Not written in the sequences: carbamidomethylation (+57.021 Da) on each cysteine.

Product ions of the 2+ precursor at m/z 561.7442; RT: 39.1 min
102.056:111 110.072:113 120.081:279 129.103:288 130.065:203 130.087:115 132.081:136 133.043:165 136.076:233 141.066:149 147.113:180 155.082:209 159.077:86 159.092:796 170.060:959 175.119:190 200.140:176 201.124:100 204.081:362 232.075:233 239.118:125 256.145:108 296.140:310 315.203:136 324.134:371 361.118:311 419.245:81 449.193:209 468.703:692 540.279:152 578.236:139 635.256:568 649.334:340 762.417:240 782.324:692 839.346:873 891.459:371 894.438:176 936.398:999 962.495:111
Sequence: WPGFGENCR (99%)
Modified residues: only the fixed ones | Formula: C49H67N15O14S | Calculated monoisotopic mass: 1121.4713 Da | Error: +2.3 ppm | Share of listed intensity explained: 50% | Source protein: phosphoenolpyruvate carboxykinase (GTP) (LOC116303070, A0A6P8IMW7) | Location: 548-556
Annotation:
102.056 111 immonium E
110.072 113 unassigned
120.081 279 immonium F
129.103 288 unassigned
130.065 203 unassigned
130.087 115 unassigned
132.081 136 unassigned
133.043 165 immonium C(cam)
136.076 233 unassigned
141.066 149 unassigned
147.113 180 unassigned
155.082 209 int PG
159.077 86 unassigned
159.092 796 immonium W
170.060 959 unassigned
175.119 190 y1
200.140 176 unassigned
201.124 100 unassigned
204.081 362 unassigned
232.075 233 unassigned
239.118 125 unassigned
256.145 108 a2
296.140 310 unassigned
315.203 136 unassigned
324.134 371 unassigned
361.118 311 unassigned
419.245 81 unassigned
449.193 209 y3
468.703 692 y8(2+)
540.279 152 unassigned
578.236 139 y4
635.256 568 y5
649.334 340 unassigned
762.417 240 unassigned
782.324 692 y6
839.346 873 y7
891.459 371 unassigned
894.438 176 unassigned
936.398 999 y8
962.495 111 unassigned

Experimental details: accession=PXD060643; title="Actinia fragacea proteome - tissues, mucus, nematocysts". Biological source: Actinia fragacea. enzyme=trypsin. Spectra were acquired by HCD fragmentation; the instrument was Q Exactive HF.